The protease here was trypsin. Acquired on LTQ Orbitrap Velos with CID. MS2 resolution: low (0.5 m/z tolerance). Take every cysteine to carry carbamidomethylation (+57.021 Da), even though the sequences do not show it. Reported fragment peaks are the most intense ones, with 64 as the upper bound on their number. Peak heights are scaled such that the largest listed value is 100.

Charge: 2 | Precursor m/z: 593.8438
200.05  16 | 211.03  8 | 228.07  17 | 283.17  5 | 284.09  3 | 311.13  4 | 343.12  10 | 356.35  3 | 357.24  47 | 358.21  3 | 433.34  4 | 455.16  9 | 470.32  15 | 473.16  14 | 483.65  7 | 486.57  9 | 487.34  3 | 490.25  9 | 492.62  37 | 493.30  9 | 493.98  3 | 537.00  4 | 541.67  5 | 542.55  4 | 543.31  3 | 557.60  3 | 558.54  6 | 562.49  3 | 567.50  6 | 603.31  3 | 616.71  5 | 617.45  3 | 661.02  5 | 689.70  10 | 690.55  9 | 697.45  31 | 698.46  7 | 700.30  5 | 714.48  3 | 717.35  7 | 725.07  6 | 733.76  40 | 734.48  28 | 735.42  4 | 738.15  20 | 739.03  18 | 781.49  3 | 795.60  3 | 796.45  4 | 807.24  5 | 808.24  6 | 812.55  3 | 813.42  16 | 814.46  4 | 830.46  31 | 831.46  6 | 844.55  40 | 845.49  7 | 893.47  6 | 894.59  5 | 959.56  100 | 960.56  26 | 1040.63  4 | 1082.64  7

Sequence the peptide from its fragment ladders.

Precursor m/z = 593.8438, charge = 2+, neutral mass = 1185.673 Da.

For the y series, read from the C-terminus and start from water plus a proton (19.018):
y? 357.24: +338.22 = a stretch of undetermined residues
y? 470.32: +113.08 = L/I
y? 697.45: +227.13 = a gap consistent with A + R, or K/Q + V, or L/I + N
y? 844.55: +147.10 = F
y? 959.56: +115.01 = D
From the last y ion to the whole peptide (MH+): 227.12 = a gap consistent with A + R, or K/Q + V, or L/I + N

From a start of one proton (1.007), the b ions read from the N-terminal end:
b2 228.07: +227.06 = a gap consistent with A + R, or K/Q + V, or L/I + N
b3 343.12: +115.05 = D
b4 490.25: +147.13 = F
b5 603.31: +113.06 = L/I
b6 717.35: +114.04 = N
b7 830.46: +113.11 = L/I
b9 1040.63: +210.17 = a gap consistent with L/I + P
Last b ion to MH+ minus water: 128.04 = K/Q

Putting the steps together: <227.06>DFLNL<210.17>(K/Q). This is not a full sequence. Leu and Ile weigh the same, so both are written L.

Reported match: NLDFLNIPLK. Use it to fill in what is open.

227.06 Da is NL, whose residues add up to 227.127.
210.17 Da is PL, whose residues add up to 210.137.
Calculated mass 1185.676 Da; observed 1185.673 Da.

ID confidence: very strong
What each peak is: 200.05: a2, 211.03: b2-NH3, 228.07: b2, 343.12: b3, 357.24: y3, 358.21: y3 isotope, 470.32: y4, 473.16: b4-NH3, 490.25: b4, 537.00: y9++, 603.31: b5, 697.45: y6, 698.46: y6 isotope, 700.30: b6-NH3, 717.35: b6, 813.42: b7-NH3, 814.46: b7-NH3 isotope, 830.46: b7, 831.46: b7 isotope, 844.55: y7, 845.49: y7 isotope, 959.56: y8, 960.56: y8 isotope, 1040.63: b9